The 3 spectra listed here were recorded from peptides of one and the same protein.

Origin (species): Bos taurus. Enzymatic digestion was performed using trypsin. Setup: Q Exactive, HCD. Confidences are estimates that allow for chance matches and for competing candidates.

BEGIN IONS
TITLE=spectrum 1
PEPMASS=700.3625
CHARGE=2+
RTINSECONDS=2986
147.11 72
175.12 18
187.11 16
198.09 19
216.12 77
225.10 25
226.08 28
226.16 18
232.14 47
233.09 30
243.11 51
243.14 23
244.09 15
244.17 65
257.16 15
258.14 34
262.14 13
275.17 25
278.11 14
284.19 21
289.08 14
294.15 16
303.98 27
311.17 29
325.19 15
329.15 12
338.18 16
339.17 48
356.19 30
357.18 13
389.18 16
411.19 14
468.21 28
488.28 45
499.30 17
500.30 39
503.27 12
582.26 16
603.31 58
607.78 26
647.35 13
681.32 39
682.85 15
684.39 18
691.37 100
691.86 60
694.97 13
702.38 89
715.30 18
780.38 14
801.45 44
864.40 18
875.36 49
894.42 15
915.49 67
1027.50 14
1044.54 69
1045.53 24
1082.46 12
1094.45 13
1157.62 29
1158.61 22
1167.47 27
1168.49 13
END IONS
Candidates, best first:
1. QNLENVVDNVQK | 0.99
Annotated peaks: 147.11 y1, 225.10 b2-H2O, 226.08 b2-NH3, 243.11 b2, 243.14 int. LE, 244.09 int. EN, 257.16 y2-H2O, 258.14 y2-NH3, 275.17 y2, 329.15 int. VDN, 338.18 b3-H2O, 339.17 b3-NH3, 356.19 b3, 357.18 int. NLE, 468.21 b4-NH3, 488.28 y4, 582.26 b5-NH3, 603.31 y5, 681.32 b6-NH3, 702.38 y6, 801.45 y7, 894.42 b8-H2O, 915.49 y8, 1027.50 y9-NH3, 1044.54 y9, 1157.62 y10

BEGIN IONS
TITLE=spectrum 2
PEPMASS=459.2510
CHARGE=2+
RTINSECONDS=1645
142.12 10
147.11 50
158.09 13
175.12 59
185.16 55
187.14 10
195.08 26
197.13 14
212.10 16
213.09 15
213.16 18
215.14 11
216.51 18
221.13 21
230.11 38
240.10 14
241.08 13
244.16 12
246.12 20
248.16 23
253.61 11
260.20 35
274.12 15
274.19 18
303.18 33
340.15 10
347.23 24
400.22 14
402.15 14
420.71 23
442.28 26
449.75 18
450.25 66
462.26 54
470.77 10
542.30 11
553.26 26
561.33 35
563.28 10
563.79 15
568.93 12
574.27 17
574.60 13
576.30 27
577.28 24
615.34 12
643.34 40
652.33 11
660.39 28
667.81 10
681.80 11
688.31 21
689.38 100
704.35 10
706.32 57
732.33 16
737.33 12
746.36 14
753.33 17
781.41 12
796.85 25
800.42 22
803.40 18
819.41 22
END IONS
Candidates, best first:
1. QEVVDVTK | 0.99
Annotated peaks: 147.11 y1, 230.11 a2, 240.10 b2-H2O, 241.08 b2-NH3, 248.16 y2, 340.15 b3-NH3, 347.23 y3, 450.25 precursor-H2O(2+), 462.26 y4, 553.26 b5-H2O, 561.33 y5, 652.33 b6-H2O, 660.39 y6

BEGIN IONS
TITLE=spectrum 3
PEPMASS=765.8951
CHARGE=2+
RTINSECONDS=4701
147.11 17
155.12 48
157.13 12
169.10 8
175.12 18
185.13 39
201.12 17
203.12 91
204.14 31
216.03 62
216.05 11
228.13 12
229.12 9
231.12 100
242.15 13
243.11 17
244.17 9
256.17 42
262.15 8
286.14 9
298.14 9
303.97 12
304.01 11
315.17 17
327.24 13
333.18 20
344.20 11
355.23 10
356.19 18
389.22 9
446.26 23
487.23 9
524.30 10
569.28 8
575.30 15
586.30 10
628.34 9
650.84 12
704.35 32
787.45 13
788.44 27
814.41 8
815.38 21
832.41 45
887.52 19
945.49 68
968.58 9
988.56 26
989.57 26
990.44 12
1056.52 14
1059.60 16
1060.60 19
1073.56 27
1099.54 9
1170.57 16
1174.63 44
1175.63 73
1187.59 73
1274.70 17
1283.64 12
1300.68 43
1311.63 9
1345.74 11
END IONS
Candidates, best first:
1. VMINQLQEELEGK | 0.99
Annotated peaks: 147.11 y1, 203.12 a2, 204.14 y2, 228.13 int. IN, 231.12 b2, 242.15 int. QL, 243.11 int. NQ, 315.17 y3-H2O, 333.18 y3, 344.20 b3, 356.19 int. INQ, 446.26 y4, 569.28 b5-NH3, 575.30 y5, 586.30 b5, 650.84 y11(2+), 704.35 y6, 814.41 y7-H2O, 815.38 y7-NH3, 832.41 y7, 945.49 y8, 1056.52 y9-NH3, 1073.56 y9, 1170.57 y10-NH3, 1187.59 y10, 1283.64 y11-NH3, 1300.68 y11

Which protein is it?
Golgin A4 (GOLGA4, A0A3Q1N365).